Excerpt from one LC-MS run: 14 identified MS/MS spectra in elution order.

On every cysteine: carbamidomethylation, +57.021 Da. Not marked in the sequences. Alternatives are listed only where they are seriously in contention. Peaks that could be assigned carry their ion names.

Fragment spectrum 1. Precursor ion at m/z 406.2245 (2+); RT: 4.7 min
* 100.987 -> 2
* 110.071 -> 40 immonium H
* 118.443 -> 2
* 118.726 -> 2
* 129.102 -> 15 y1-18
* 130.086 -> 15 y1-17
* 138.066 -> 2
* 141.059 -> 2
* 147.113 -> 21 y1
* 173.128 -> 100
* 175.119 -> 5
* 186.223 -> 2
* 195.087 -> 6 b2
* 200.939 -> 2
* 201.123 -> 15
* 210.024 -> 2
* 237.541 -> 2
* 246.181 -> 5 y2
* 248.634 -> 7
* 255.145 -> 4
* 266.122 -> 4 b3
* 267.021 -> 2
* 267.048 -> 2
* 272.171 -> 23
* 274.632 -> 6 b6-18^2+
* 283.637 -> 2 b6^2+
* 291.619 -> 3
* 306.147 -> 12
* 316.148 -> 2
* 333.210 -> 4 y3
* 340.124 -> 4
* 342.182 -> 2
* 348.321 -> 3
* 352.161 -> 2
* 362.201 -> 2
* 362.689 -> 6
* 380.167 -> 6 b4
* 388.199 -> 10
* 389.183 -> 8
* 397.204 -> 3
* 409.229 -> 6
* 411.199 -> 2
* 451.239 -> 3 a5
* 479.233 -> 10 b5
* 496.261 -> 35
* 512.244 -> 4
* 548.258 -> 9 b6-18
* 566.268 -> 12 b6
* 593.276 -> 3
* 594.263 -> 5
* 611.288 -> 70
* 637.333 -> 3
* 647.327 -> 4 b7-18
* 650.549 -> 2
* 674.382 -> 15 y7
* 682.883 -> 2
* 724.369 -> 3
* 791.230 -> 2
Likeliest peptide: HGANVSVK
How sure: high
Monoisotopic mass: 810.4348 Da | Share of listed intensity explained: 32% | Backbone bonds with an ion: 7 of 7 | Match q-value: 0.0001 | Precursor neutral mass: 810.434 Da

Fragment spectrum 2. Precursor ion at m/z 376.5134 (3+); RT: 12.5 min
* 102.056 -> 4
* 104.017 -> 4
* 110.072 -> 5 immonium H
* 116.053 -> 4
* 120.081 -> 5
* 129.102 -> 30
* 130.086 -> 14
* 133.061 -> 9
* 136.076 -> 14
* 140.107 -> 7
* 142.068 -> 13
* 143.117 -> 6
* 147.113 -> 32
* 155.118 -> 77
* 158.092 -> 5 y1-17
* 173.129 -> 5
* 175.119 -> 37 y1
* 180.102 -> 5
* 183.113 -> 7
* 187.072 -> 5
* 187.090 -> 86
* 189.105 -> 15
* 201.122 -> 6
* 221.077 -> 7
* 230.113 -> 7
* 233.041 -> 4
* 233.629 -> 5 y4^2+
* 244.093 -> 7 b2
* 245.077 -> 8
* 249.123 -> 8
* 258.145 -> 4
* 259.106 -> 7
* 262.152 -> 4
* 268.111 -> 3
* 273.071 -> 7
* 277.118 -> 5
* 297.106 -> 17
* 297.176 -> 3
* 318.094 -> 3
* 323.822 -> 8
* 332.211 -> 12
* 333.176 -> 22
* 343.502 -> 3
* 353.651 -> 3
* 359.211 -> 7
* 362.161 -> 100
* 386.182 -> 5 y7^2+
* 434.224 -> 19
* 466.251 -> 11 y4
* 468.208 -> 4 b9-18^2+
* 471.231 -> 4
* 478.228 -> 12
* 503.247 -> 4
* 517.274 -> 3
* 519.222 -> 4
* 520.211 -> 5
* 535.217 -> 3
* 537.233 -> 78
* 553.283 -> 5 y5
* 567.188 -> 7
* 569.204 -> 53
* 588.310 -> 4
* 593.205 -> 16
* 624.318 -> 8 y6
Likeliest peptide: DQIM(ox)ASPHGR
How sure: fairly high
Monoisotopic mass: 1126.5189 Da | Share of listed intensity explained: 10% | Backbone bonds with an ion: 6 of 9 | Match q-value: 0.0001 | Precursor neutral mass: 1126.518 Da

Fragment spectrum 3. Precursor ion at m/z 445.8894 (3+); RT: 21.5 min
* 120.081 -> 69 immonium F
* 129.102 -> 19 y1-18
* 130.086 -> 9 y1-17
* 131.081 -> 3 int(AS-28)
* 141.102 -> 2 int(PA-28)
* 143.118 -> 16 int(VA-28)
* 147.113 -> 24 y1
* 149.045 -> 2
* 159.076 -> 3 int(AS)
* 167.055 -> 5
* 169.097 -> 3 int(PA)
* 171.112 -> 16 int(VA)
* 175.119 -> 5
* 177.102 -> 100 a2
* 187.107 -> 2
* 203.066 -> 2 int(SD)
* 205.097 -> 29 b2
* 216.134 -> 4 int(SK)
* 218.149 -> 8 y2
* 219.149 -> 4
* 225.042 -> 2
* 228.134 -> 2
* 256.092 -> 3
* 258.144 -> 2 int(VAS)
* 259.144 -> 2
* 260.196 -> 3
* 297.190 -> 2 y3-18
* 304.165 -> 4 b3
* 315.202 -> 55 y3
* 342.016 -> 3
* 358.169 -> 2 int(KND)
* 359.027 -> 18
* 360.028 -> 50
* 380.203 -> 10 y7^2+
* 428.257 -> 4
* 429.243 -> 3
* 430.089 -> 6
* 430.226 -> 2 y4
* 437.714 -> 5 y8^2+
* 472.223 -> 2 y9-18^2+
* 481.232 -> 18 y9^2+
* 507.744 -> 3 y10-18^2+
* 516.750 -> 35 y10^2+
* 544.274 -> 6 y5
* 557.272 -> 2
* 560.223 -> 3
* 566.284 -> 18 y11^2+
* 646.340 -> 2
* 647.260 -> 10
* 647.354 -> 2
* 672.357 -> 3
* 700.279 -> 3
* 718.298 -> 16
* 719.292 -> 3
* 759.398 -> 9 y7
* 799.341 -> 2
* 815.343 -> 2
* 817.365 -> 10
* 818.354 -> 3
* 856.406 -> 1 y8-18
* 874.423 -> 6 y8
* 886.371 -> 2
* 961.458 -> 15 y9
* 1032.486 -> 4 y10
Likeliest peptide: GFVASDSKNDPAK
How sure: high
Monoisotopic mass: 1334.6466 Da | Share of listed intensity explained: 74% | Backbone bonds with an ion: 10 of 12 | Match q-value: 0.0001 | Precursor neutral mass: 1334.646 Da

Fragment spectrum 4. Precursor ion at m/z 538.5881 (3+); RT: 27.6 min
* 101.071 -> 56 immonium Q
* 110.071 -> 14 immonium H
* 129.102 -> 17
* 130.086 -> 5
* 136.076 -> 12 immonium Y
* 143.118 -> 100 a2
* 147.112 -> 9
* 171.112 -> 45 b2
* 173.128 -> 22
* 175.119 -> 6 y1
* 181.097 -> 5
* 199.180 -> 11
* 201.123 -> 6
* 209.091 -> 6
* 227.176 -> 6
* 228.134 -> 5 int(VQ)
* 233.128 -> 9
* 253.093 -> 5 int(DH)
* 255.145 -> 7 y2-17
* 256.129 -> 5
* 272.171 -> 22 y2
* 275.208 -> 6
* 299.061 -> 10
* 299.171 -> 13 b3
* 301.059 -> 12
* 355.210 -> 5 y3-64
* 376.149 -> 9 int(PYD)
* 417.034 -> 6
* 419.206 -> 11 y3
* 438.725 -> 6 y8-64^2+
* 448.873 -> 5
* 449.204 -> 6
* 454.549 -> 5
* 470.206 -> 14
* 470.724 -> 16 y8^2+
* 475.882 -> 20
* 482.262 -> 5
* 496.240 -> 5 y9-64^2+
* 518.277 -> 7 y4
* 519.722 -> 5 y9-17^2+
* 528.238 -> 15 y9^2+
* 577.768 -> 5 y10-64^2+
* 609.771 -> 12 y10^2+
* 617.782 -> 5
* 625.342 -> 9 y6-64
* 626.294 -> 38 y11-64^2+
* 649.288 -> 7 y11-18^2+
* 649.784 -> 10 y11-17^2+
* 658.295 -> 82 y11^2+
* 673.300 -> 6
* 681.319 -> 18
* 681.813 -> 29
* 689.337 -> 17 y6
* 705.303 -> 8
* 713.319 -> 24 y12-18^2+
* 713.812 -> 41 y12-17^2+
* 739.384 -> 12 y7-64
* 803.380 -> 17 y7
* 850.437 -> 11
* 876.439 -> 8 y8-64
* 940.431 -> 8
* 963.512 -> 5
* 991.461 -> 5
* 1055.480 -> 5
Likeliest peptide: AVQPYDHNGNVM(ox)PR
How sure: high
Monoisotopic mass: 1612.7416 Da | Share of listed intensity explained: 69% | Backbone bonds with an ion: 11 of 13 | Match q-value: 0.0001 | Precursor neutral mass: 1612.742 Da

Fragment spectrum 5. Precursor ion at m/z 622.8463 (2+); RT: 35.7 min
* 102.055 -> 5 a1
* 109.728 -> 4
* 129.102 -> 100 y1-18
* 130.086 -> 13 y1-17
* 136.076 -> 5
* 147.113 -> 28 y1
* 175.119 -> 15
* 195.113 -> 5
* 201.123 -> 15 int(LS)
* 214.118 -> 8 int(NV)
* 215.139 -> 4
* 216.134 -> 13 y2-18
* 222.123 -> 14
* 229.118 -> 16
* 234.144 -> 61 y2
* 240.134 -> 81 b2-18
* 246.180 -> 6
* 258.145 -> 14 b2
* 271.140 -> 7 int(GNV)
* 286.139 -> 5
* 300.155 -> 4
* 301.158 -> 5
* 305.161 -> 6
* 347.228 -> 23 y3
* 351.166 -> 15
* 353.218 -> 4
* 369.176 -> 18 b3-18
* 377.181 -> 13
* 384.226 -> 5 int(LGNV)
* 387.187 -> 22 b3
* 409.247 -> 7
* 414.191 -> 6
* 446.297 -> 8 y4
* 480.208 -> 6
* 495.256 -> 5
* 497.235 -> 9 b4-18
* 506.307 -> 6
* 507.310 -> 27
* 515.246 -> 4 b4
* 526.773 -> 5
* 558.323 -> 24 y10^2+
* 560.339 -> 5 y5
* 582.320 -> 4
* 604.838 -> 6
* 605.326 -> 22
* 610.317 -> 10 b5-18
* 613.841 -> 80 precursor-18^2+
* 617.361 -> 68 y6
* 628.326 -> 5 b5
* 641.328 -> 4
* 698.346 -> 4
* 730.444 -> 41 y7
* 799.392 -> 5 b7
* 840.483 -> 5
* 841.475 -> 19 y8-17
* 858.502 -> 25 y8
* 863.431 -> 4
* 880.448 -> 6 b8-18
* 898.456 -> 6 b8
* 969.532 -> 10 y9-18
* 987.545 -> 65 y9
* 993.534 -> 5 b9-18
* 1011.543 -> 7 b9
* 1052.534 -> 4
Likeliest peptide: EKEQLGNVLSK
How sure: high
Monoisotopic mass: 1243.6772 Da | Share of listed intensity explained: 78% | Backbone bonds with an ion: 10 of 10 | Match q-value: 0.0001 | Precursor neutral mass: 1243.678 Da

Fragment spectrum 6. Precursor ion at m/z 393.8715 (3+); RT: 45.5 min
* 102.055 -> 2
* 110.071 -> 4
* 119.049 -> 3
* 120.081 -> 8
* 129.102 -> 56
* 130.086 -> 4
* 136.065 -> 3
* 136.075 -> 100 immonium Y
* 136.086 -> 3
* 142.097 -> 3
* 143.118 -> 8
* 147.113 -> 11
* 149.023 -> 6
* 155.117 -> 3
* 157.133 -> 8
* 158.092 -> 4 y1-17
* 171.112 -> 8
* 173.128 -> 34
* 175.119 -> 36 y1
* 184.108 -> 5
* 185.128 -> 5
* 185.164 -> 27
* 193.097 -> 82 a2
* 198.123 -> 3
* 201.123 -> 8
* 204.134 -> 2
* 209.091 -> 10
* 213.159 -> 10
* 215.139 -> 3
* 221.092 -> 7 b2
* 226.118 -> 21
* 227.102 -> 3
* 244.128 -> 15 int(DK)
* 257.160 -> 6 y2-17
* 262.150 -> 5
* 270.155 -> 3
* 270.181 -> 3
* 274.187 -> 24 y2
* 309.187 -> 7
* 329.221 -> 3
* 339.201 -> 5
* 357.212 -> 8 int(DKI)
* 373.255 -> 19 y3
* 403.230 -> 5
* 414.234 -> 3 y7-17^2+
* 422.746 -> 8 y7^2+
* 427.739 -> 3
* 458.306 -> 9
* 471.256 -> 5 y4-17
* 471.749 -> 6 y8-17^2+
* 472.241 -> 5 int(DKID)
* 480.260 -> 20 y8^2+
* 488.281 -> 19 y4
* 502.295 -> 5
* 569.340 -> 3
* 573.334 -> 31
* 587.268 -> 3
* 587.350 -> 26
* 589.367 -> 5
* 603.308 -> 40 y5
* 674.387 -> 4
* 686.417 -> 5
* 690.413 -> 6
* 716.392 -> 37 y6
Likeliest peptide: GYDKIDDVVR
How sure: high
Monoisotopic mass: 1178.5932 Da | Share of listed intensity explained: 53% | Backbone bonds with an ion: 8 of 9 | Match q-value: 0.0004 | Precursor neutral mass: 1178.593 Da

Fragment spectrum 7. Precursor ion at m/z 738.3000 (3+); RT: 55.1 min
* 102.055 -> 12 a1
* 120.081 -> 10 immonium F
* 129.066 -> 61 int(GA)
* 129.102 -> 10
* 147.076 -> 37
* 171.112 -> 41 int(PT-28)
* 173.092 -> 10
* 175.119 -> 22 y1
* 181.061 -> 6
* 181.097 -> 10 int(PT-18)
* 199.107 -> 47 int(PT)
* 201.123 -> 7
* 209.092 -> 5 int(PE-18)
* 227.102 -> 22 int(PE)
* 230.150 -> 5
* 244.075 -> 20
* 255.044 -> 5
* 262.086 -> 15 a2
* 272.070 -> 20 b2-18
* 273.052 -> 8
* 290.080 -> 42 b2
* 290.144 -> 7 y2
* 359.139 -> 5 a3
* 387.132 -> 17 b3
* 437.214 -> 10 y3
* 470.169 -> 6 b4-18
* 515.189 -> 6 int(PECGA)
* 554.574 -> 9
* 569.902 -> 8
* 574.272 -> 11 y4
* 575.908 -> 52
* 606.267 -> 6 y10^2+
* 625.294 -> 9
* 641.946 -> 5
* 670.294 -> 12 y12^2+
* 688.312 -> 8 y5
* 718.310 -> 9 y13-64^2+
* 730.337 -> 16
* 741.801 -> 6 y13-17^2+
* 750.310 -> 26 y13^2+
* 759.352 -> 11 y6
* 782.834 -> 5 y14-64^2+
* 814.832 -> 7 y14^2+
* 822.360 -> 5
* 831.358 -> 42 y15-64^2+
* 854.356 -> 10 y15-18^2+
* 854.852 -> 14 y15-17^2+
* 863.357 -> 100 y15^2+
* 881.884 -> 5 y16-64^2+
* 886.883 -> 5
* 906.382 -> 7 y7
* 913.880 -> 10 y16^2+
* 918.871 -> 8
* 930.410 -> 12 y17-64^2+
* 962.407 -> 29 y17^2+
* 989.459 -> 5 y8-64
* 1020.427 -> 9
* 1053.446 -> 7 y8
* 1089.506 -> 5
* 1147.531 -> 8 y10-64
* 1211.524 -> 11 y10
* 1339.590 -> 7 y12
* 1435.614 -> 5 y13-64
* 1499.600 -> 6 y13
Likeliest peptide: ECPTPECGAGTFM(ox)ANHFDR
How sure: high
Monoisotopic mass: 2211.8772 Da | Share of listed intensity explained: 76% | Backbone bonds with an ion: 15 of 18 | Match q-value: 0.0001 | Precursor neutral mass: 2211.878 Da

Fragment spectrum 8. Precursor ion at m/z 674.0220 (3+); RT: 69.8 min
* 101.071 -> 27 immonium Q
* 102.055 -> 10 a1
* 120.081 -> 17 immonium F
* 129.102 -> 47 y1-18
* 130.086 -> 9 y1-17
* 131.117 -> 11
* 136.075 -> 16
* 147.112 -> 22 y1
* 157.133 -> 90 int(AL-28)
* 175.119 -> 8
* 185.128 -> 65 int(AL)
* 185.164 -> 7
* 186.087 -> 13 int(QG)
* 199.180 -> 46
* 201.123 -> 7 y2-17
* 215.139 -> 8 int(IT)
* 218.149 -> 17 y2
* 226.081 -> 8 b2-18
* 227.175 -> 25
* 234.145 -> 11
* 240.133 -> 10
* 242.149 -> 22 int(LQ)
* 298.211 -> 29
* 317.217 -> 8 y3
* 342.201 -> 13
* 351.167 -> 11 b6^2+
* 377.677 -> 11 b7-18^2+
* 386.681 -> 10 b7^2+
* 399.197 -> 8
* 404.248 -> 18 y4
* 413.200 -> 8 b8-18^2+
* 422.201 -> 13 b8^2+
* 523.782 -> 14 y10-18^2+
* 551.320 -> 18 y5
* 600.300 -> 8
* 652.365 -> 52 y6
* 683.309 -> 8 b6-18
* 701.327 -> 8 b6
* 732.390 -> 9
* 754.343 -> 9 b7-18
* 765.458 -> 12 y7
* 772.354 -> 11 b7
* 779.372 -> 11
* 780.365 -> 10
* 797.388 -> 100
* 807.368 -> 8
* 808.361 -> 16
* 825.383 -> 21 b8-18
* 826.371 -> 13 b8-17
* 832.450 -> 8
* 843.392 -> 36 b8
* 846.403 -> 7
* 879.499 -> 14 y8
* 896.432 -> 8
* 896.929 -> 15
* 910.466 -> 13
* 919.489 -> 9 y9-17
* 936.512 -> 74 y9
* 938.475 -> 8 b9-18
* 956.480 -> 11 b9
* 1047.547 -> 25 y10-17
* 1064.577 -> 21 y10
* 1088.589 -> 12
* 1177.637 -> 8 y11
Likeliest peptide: ENNKNTAALQGNITFSVAK
How sure: high
Monoisotopic mass: 2019.0385 Da | Share of listed intensity explained: 67% | Backbone bonds with an ion: 13 of 18 | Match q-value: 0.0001 | Precursor neutral mass: 2019.044 Da

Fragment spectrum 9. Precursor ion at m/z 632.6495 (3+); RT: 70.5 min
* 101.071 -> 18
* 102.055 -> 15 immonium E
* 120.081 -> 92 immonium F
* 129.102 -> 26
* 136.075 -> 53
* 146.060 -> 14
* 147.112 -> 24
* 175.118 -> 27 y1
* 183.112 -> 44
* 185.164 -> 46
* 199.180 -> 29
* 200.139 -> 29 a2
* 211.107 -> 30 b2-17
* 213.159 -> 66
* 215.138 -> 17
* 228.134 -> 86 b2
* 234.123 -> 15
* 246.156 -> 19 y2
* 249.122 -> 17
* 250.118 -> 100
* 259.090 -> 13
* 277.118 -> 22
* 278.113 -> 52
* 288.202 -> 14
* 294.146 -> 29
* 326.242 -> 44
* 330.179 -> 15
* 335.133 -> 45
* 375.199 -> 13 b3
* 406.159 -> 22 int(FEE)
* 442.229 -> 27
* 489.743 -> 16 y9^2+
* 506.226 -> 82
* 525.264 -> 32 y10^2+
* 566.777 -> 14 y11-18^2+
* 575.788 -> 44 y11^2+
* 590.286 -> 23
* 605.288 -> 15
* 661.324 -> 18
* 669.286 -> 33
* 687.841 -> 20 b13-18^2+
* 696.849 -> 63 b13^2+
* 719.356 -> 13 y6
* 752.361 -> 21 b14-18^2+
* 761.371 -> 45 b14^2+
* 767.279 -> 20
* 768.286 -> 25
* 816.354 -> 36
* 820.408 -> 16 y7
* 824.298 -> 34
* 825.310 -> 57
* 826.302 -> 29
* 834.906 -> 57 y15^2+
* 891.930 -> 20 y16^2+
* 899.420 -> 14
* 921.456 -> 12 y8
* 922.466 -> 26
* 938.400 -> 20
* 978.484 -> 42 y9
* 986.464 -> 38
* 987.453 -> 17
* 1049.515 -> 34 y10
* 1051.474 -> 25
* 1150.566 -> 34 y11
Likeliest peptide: LNFEELTAGTTSKEEAR
How sure: high
Monoisotopic mass: 1894.9272 Da | Share of listed intensity explained: 40% | Backbone bonds with an ion: 13 of 16 | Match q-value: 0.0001 | Precursor neutral mass: 1894.927 Da
Probably mixed in: NYGLFYPDM(ox)K/2 at m/z 632.29, with 147.112 [y1] | 278.113 [b2] | 294.146 [y2] | 335.133 [b3] | 506.226 [y4] | 669.286 [y5] | 816.354 [y6] | 986.464 [y8]

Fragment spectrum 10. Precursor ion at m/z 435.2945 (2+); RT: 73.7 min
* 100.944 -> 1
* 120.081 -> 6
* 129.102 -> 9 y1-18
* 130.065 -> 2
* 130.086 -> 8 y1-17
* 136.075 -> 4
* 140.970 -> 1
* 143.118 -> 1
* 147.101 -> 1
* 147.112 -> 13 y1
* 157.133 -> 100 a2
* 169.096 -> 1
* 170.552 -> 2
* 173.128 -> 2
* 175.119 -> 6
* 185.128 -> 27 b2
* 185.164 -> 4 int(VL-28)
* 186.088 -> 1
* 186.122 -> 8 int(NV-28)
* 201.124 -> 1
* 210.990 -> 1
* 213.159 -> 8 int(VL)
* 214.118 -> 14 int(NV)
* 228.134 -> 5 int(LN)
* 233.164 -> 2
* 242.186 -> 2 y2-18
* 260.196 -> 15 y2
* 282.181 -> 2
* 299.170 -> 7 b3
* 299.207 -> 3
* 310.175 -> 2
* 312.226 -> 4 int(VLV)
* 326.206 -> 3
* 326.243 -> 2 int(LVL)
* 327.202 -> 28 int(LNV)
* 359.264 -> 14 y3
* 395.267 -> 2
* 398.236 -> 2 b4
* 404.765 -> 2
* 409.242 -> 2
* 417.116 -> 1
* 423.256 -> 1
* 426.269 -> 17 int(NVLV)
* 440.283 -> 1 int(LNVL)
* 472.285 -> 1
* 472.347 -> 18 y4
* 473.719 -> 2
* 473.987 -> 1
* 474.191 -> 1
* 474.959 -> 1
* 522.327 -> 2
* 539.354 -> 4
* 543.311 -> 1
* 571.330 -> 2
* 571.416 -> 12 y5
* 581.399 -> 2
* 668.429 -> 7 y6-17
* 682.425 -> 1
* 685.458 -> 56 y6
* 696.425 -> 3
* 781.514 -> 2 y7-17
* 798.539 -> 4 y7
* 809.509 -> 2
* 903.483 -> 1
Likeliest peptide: ALNVLVLK
How sure: high
Monoisotopic mass: 868.5746 Da | Share of listed intensity explained: 84% | Backbone bonds with an ion: 7 of 7 | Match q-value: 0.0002 | Precursor neutral mass: 868.574 Da

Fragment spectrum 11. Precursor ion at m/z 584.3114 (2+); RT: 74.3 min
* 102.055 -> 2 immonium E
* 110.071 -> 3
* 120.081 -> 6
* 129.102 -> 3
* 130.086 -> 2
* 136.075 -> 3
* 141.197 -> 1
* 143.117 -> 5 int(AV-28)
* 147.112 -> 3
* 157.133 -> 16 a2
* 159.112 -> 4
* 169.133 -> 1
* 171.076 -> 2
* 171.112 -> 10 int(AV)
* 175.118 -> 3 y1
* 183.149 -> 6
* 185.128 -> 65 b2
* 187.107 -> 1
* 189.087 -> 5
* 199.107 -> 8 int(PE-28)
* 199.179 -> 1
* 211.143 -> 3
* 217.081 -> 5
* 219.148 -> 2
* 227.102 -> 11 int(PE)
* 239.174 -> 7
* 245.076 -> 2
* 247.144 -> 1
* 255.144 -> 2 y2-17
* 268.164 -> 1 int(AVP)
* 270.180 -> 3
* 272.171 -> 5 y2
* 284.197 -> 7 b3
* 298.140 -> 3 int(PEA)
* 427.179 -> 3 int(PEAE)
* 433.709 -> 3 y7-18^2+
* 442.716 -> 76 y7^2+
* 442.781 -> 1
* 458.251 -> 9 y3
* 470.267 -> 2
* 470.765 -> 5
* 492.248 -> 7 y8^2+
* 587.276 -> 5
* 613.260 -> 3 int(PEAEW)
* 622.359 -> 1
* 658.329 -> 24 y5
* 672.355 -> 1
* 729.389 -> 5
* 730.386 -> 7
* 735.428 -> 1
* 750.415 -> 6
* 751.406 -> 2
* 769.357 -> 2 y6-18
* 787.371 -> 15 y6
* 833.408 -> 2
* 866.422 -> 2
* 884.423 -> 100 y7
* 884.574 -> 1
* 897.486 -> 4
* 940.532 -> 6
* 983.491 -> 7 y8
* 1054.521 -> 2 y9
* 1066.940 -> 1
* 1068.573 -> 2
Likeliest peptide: LAVPEAEWPR
How sure: high
Monoisotopic mass: 1166.6084 Da | Share of listed intensity explained: 77% | Backbone bonds with an ion: 8 of 9 | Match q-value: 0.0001 | Precursor neutral mass: 1166.608 Da

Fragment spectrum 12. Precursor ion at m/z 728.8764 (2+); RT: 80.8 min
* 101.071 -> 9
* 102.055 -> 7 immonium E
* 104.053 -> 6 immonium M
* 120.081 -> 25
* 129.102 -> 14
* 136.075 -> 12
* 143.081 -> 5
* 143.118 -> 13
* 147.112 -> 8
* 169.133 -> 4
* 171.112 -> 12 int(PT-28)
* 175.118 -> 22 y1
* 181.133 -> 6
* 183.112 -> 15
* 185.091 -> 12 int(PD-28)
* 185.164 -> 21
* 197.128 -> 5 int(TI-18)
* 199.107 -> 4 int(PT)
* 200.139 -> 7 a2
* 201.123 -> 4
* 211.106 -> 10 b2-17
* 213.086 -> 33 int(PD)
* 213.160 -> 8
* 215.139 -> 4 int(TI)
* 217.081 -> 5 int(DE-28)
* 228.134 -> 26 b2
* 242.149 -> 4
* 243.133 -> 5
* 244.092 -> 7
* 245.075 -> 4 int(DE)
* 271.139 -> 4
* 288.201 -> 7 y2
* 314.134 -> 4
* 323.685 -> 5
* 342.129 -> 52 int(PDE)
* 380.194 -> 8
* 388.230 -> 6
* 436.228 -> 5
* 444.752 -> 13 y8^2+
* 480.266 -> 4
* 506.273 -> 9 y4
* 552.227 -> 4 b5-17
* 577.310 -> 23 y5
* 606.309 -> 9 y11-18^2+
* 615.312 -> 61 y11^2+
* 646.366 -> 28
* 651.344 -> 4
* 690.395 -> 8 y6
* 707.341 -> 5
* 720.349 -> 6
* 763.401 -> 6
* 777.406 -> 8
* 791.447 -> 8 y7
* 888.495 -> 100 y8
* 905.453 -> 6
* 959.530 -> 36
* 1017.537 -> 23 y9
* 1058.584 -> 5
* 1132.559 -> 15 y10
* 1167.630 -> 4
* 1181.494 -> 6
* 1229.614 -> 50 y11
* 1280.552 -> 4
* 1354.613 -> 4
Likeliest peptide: LNPDEPTIASMLR
How sure: high
Monoisotopic mass: 1455.7392 Da | Share of listed intensity explained: 63% | Backbone bonds with an ion: 10 of 12 | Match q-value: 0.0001 | Precursor neutral mass: 1455.738 Da

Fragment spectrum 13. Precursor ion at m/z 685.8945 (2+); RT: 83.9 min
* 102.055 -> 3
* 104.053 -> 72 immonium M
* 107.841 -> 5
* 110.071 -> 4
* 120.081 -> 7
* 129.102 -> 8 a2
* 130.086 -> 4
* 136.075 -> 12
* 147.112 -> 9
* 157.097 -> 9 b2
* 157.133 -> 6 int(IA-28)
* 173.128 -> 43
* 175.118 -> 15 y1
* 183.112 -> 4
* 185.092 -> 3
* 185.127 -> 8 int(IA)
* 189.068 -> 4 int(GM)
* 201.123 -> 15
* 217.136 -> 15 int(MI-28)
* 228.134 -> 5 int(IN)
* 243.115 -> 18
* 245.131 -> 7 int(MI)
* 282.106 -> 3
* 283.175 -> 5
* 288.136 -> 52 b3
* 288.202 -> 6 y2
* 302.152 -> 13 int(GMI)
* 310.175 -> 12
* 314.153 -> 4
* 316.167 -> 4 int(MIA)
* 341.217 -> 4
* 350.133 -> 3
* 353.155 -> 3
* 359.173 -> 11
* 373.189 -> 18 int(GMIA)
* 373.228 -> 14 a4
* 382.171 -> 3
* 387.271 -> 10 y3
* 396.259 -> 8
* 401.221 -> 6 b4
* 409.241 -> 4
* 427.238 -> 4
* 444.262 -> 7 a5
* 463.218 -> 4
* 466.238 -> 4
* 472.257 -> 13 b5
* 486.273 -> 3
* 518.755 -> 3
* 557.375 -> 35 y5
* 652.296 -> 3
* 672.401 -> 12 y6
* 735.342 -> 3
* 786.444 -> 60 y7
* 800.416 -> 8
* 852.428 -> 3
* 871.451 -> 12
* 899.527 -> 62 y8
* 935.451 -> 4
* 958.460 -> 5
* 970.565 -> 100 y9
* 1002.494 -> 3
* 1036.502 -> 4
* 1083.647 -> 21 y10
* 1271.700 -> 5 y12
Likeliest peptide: VGMIAINDGIVLR
How sure: high
Monoisotopic mass: 1369.7752 Da | Share of listed intensity explained: 70% | Backbone bonds with an ion: 11 of 12 | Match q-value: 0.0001 | Precursor neutral mass: 1369.774 Da

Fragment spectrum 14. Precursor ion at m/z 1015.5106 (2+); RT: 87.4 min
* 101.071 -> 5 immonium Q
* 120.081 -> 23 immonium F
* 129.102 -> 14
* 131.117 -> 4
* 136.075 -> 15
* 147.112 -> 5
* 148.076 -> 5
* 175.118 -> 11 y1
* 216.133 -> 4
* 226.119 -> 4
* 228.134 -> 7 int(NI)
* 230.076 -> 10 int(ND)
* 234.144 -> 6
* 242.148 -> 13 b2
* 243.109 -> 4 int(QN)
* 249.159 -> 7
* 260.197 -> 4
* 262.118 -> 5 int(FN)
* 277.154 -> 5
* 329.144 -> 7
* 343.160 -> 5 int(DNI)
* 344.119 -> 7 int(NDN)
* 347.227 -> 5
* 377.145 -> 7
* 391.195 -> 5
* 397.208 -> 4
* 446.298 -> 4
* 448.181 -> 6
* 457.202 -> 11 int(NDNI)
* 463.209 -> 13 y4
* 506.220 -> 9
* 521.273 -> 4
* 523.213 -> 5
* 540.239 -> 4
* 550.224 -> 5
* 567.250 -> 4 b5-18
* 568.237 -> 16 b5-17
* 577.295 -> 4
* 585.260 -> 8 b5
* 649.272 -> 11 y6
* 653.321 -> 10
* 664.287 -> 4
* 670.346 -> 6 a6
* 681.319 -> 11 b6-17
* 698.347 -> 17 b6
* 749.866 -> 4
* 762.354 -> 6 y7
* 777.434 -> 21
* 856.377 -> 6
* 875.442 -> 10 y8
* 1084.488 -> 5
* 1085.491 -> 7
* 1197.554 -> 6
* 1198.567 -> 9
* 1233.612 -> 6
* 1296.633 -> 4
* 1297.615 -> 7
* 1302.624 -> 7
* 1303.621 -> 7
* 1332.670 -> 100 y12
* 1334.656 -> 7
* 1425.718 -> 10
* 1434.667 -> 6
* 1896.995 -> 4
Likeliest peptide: LQNDNIPFNVLIADCGAR
How sure: fairly high
Monoisotopic mass: 2029.0051 Da | Share of listed intensity explained: 53% | Backbone bonds with an ion: 8 of 17 | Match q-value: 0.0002 | Precursor neutral mass: 2029.007 Da

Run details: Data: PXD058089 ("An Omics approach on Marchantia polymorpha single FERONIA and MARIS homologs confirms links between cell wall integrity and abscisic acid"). Sample origin: Marchantia polymorpha. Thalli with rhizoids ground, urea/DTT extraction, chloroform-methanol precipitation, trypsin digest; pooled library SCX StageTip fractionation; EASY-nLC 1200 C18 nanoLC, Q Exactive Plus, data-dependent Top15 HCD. Conditions of this sample: run type: fraction series; material: thallus with rhizoids; pooled conditions: Tak-1, Tak-2, Mpfer-1, Mpmri-1; extract: strong cation exchange fractionation; fraction: SCX fraction 7. The peptides result from digestion with trypsin. How were the spectra acquired? On Q Exactive Plus, using HCD.